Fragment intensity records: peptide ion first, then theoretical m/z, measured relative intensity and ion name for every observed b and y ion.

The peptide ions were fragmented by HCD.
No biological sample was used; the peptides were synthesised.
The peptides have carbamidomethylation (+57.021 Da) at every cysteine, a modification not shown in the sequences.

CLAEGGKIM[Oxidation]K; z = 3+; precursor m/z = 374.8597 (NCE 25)
147.113 5 y1
274.122 12 b2
294.148 5 y2
296.678 2 y5(2+)
325.189 29 y6(2+)
345.159 7 b3
389.710 19 y7(2+)
407.232 11 y3
425.229 100 y8(2+)
474.202 2 b4
481.771 25 y9(2+)
488.733 1 b9(2+)
535.327 1 y4
592.349 3 y5
649.370 31 y6
778.413 8 y7
849.450 2 y8

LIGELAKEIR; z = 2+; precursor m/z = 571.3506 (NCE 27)
175.119 5 y1
227.175 18 b2
284.197 5 b3
288.203 16 y2
413.239 10 b4
417.246 5 y3
458.267 56 y8(2+)
514.809 35 y9(2+)
545.341 8 y4
616.378 20 y5
729.462 20 y6
854.498 12 b8
915.526 100 y8

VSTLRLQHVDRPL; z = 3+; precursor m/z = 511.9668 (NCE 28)
187.108 10 b2
229.155 1 y2
368.709 7 y6(2+)
385.256 4 y3
468.275 11 b8(2+)
500.283 22 y4
517.809 3 b9(2+)
567.331 4 y9(2+)
599.351 12 y5
623.873 10 y10(2+)
674.396 58 y11(2+)
717.912 100 y12(2+)
736.410 6 y6
798.483 6 b7

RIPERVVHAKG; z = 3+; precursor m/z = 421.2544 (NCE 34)
204.134 25 y2
270.192 6 b2
275.171 5 y3
326.698 24 b5(2+)
376.232 8 b6(2+)
383.738 4 y7(2+)
425.767 32 b7(2+)
494.296 100 b8(2+)
496.288 7 b4
529.815 38 b9(2+)

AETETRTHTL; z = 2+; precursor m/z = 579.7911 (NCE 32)
132.102 6 y1
201.087 61 b2
233.150 27 y2
302.135 10 b3
364.706 3 y6(2+)
370.208 6 y3
429.227 3 y7(2+)
463.720 21 b8(2+)
471.256 11 y4
479.751 24 y8(2+)
514.244 39 b9(2+)
544.273 15 y9(2+)
627.357 8 y5
688.326 11 b6
728.405 40 y6
789.374 16 b7
857.448 35 y7
926.433 36 b8
958.495 100 y8
1087.538 5 y9

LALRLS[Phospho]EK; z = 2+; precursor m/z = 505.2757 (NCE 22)
147.113 95 y1
185.128 60 b2
276.155 100 y2
413.215 56 y6(2+)
443.154 50 y3
448.734 76 y7(2+)
454.314 68 b4
556.238 22 y4
567.398 66 b5
712.339 25 y5
734.396 30 b6
825.423 77 y6
863.439 17 b7
896.460 26 y7

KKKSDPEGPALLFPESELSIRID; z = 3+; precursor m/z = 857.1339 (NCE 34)
129.102 16 b2(2+)
247.129 2 y2
257.197 6 b2
294.179 2 b5(2+)
385.292 2 b3
403.230 8 y3
435.738 4 b8(2+)
484.264 5 b9(2+)
516.314 6 y4
519.783 35 b10(2+)
576.325 57 b11(2+)
579.804 42 y10(2+)
587.351 14 b5
603.346 22 y5
632.867 46 b12(2+)
653.338 12 y11(2+)
684.404 6 b6
706.401 33 b13(2+)
716.430 21 y6
754.927 2 b14(2+)
813.446 7 b7
819.448 1 b15(2+)
845.473 9 y7
870.468 6 b8
932.505 35 y8
1038.558 7 b10
1061.547 17 y9
1151.642 8 b11
1158.600 100 y10
1264.726 8 b12
1305.668 18 y11
1411.794 5 b13
1418.753 3 y12

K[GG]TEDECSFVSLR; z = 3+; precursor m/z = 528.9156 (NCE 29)
175.119 16 y1
237.655 3 y4(2+)
288.203 9 y2
311.190 5 y5(2+)
344.193 5 b2
354.706 2 y6(2+)
359.156 7 b5(2+)
375.235 71 y3
434.721 3 y7(2+)
473.235 6 b3
474.303 100 y4
588.262 21 b4
621.372 59 y5
708.404 65 y6
717.305 30 b5
868.435 9 y7
877.336 10 b6
964.368 21 b7
1111.436 7 b8

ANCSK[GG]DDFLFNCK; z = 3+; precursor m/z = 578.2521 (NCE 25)
147.113 4 y1
186.087 13 b2
284.631 5 y4(2+)
307.143 9 y2
341.173 9 y5(2+)
346.118 7 b3
414.707 5 y6(2+)
421.186 22 y3
526.709 5 b8(2+)
568.255 100 y4
675.288 5 b5
681.339 36 y5
694.319 16 y10(2+)
774.334 36 y11(2+)
828.407 10 y6
831.356 5 y12(2+)
905.342 9 b7
943.434 8 y7
1052.410 16 b8
1058.461 9 y8
1165.494 5 b9